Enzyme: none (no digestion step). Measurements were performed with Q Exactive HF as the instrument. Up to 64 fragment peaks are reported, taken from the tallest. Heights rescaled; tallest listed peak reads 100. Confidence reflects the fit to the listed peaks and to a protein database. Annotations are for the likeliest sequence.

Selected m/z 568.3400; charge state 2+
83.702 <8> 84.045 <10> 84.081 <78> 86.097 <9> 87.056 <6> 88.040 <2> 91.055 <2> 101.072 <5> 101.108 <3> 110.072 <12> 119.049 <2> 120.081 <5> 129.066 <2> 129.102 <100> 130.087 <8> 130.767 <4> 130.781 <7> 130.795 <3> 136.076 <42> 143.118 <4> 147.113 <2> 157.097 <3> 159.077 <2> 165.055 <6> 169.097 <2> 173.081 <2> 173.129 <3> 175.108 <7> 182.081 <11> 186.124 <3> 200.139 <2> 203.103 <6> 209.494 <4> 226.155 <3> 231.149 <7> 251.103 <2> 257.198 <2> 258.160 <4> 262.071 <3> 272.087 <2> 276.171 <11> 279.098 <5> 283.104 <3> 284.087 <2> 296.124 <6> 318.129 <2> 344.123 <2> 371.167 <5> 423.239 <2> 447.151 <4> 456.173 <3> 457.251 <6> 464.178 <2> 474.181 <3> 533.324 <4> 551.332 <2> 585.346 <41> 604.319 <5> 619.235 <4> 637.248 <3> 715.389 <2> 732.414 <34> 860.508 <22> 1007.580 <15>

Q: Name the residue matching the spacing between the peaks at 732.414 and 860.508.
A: The match is lysine (K): gap 128.094, residue mass 128.095.

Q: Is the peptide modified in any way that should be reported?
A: No, there is none to report.

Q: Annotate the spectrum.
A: 147.113: y1; 585.346: y5; 732.414: y6; 860.508: y7; 1007.580: y8; 276.171: b2; 551.332: b4; 129.102: y1-18; 130.087: y1-17; 715.389: y6-17; 258.160: b2-18; 533.324: b4-18; 101.108: a1; 423.239: int. FKF; 84.045: immonium Q-17; 84.081: immonium K-17; 101.072: immonium Q; 120.081: immonium F

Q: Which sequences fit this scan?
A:
- KFKFPGRQK [high]

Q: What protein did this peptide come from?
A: Ribosomal protein uL16-like (RPL10L, Q96L21), residues 156 to 164; the same sequence is also encoded elsewhere (other genes: 1).